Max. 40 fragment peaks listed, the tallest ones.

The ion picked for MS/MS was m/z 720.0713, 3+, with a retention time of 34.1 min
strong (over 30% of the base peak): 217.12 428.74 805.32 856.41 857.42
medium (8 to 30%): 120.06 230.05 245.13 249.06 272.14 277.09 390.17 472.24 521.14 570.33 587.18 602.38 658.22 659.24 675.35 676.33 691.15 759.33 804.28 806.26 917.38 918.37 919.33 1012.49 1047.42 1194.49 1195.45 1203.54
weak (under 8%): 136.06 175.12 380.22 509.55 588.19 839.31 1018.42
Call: ERLYELLTQGVPPNLIFR 99%
Modifications: none; Chemical formula: C100H160N26O27; Share of listed intensity explained: 48%; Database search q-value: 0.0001; Source protein: Replication factor C subunit 3 (RfC38, Q7KLW6); Taxon: Drosophila melanogaster; Measured neutral mass: 2157.192 Da; Order taken from the database: E1-E5, P13-F17
Fragment matches:
175.12  y1
759.33  y6
380.22  y6²⁺
856.41  y7
428.74  y7²⁺
1012.49  y9
691.15  b5
804.28  b6
917.38  b7
1018.42  b8
509.55  b8²⁺
1203.54  b10
602.38  b10²⁺
839.31  y7-NH3
120.06  immonium F
136.06  immonium Y
857.42  y7 isotope

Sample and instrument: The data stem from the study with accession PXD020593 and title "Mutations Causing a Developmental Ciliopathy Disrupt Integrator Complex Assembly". The study covers Drosophila melanogaster and Homo sapiens. Recorded for this sample: strain: S2. Proteolytic enzyme: trypsin. Source instrument: Orbitrap Fusion. Fragment tolerance: 0.5 m/z.